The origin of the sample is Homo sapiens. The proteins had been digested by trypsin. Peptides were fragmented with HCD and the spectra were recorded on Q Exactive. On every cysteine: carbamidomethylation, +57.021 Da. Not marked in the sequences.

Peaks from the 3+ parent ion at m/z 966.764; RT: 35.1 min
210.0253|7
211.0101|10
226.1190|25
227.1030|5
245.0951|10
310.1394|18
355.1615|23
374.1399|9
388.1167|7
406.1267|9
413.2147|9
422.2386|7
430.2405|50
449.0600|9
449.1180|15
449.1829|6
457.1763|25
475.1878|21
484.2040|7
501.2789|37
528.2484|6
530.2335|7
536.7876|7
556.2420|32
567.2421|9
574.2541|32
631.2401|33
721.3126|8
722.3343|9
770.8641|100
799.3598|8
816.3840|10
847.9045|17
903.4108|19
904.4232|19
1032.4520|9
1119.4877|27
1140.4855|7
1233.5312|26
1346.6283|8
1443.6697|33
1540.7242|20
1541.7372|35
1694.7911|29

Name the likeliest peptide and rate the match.
M[Oxidation]PETVPQEEM[Oxidation]PGPPLNSESGEEAPTGR
Est. probability: 99%
Also possible: none

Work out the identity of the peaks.
y4 430.24, y5 501.28, y8 816.38, y9 903.41, y10 1032.45, y11 1119.49, y12 1233.53, y13 1346.63, y14 1443.67, y14++ 722.33, y15 1540.72, y15++ 770.86, y17 1694.79, y17++ 847.90, b2 245.10, b3 374.14, b4 475.19, b5 574.25, b7 799.36, y4-NH3 413.21, b3-CH4SO 310.14, b4-H2O 457.18, b5-H2O 556.24, b10-CH4SO 1140.49, int. PQ 226.12, int. PE 227.10, int. PQE 355.16, int. EEM[Oxidation]-H2O 388.12, int. EEM[Oxidation] 406.13, int. PPLN 422.24, int. PQEE 484.20, int. PQEEM[Oxidation] 631.24, y15 iso1 1541.74